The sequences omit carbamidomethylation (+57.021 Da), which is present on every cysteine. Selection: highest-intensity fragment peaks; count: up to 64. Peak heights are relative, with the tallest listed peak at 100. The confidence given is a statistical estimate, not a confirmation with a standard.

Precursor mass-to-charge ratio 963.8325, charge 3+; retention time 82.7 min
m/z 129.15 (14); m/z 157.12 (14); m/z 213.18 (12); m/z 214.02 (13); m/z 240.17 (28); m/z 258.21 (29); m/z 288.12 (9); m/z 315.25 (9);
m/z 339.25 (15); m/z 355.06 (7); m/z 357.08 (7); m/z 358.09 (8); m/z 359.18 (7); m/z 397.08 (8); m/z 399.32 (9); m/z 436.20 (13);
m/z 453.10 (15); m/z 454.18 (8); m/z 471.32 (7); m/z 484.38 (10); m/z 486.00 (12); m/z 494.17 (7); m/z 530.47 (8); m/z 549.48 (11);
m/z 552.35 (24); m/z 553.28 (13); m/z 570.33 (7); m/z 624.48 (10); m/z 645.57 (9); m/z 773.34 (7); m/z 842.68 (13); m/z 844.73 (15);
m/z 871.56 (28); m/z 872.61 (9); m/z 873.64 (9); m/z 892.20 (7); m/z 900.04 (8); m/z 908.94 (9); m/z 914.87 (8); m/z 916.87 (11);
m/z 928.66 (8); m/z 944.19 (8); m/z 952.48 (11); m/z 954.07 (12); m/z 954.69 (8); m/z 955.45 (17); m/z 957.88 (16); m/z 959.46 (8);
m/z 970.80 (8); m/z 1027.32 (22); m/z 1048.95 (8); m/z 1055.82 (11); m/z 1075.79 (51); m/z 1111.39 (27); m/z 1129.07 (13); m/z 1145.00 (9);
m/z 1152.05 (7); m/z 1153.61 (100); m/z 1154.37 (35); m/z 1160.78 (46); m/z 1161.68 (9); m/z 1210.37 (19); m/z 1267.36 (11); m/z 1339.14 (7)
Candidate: GVTVNVVAPGYIATEM[Oxidation]VMAVPEDIRNK
Probability: 0.50
Other possibilities: GVTVNVVAPGYIATEMVM[Oxidation]AVPEDIRNK - 0.45
Fragment annotation (first sequence): 129.15 is a2 or y1-H2O | 157.12 is b2 | 240.17 is b3-H2O | 258.21 is b3 | 339.25 is b4-H2O | 357.08 is b4 | 399.32 is y3-H2O | 436.20 is y7++ | 471.32 is b5 | 486.00 is y8++ | 530.47 is y4 | 552.35 is b6-H2O | 570.33 is b6 | 645.57 is y5 | 871.56 is y7 | 872.61 is y7 M+1 | 916.87 is y16++ | 952.48 is y8-H2O | 957.88 is p-H2O+++ | 970.80 is y8 | 1027.32 is y18++ | 1075.79 is y19++ | 1111.39 is y20++ | 1153.61 is b12-NH3 | 1160.78 is y21++ | 1210.37 is y22++ | 1267.36 is y23++

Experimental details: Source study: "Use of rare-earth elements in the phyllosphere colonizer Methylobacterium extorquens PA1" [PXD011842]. The sample under study is from Methylorubrum extorquens PA1. The sample: strain: PA1; material: bacterial cells; setting: in planta (Arabidopsis thaliana phyllosphere). Proteins were cut into peptides with trypsin. The spectra come from Orbitrap Fusion, and fragmentation was by HCD. Fragment masses are of low resolution, good to about 0.5 m/z.